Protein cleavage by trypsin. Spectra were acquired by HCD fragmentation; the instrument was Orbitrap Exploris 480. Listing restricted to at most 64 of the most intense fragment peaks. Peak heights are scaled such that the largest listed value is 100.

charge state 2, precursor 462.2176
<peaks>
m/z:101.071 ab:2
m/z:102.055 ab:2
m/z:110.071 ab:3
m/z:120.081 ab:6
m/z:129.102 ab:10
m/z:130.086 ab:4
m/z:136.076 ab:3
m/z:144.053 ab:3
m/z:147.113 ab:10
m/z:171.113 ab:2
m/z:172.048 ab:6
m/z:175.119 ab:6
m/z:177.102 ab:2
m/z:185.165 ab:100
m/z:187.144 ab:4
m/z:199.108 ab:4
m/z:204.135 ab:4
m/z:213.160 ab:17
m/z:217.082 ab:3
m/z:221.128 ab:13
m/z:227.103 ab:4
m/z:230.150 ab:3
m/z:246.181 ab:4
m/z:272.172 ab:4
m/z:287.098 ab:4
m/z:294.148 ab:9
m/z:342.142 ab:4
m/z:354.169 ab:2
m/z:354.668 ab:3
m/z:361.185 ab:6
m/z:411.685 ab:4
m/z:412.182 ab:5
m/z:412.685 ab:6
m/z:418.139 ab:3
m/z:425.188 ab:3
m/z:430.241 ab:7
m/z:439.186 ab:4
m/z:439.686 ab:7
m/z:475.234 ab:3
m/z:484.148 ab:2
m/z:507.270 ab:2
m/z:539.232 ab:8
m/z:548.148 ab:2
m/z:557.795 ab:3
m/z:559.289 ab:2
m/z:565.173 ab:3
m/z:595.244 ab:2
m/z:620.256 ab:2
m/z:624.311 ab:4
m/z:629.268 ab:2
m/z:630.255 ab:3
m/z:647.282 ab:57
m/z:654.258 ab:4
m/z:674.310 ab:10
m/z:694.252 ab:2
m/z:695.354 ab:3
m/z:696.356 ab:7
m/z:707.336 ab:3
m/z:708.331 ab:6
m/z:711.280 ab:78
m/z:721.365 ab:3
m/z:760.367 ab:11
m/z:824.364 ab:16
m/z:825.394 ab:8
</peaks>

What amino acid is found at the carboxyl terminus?
K (lysine).

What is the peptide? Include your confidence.
VIGDNMM(+15.99)K 95%; VIGDNM(+15.99)MK 5%
Localization is not certain.

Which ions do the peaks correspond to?
129.102: y1-H2O | 130.086: y1-NH3 | 147.113: y1 | 171.113: int(IG) | 185.165: a2 | 213.160: b2 | 230.150: y2-CH4SO | 287.098: int(GDN) | 294.148: y2 | 412.685: y7++ | 418.139: int(GDNM) | 425.188: y3 | 475.234: y4-CH4SO | 539.232: y4 | 647.282: y6-CH4SO | 654.258: y5 | 694.252: y6-NH3 | 711.280: y6 | 760.367: y7-CH4SO | 824.364: y7

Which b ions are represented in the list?
b2.